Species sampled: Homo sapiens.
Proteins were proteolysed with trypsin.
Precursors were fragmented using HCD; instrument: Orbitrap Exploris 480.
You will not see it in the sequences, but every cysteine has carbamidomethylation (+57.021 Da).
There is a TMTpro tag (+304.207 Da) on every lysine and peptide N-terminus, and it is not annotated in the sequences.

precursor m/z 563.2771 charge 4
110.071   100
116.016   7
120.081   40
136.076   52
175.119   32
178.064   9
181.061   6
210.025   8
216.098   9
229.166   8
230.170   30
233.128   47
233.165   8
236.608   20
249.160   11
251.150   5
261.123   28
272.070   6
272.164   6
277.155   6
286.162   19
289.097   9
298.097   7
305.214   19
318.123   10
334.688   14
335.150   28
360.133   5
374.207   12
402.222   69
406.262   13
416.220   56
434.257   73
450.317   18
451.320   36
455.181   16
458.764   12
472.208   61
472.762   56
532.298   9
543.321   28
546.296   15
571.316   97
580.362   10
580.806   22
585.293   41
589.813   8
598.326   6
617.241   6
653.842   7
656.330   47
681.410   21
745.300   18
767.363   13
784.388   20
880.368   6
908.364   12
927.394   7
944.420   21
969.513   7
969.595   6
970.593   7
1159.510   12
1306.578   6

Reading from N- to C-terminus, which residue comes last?
Arginine (R)

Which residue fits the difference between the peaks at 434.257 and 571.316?
The match is histidine (H): gap 137.059, residue mass 137.059.

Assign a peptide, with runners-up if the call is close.
EHPYLFSQCQAIHCR
Estimated confidence: 99%

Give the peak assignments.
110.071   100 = immonium H
116.016   7 = ?
120.081   40 = immonium F
136.076   52 = immonium Y
175.119   32 = y1
178.064   9 = ?
181.061   6 = ?
210.025   8 = ?
216.098   9 = internal-SQ
229.166   8 = ?
230.170   30 = ?
233.128   47 = internal-PY-CO
233.165   8 = ?
236.608   20 = y3 2+
249.160   11 = ?
251.150   5 = internal-IH
261.123   28 = internal-PY
272.070   6 = ?
272.164   6 = ?
277.155   6 = b2-H2O 2+
286.162   19 = b2 2+
289.097   9 = internal-QC
298.097   7 = internal-HC
305.214   19 = cleaved tag
318.123   10 = y2-NH3
334.688   14 = b3 2+
335.150   28 = y2
360.133   5 = internal-CQA
374.207   12 = internal-PYL
402.222   69 = ?
406.262   13 = a1
416.220   56 = b4 2+
434.257   73 = b1
450.317   18 = ?
451.320   36 = ?
455.181   16 = y3-NH3
458.764   12 = ?
472.208   61 = y3
472.762   56 = b5 2+
532.298   9 = ?
543.321   28 = a2
546.296   15 = b6 2+
571.316   97 = b2
580.362   10 = ?
580.806   22 = b7-H2O 2+
585.293   41 = y4
589.813   8 = b7 2+
598.326   6 = ?
617.241   6 = ?
653.842   7 = b8 2+
656.330   47 = y5
681.410   21 = ?
745.300   18 = ?
767.363   13 = y6-NH3
784.388   20 = y6
880.368   6 = ?
908.364   12 = ?
927.394   7 = y7-NH3
944.420   21 = y7
969.513   7 = ?
969.595   6 = ?
970.593   7 = ?
1159.510   12 = y9
1306.578   6 = y10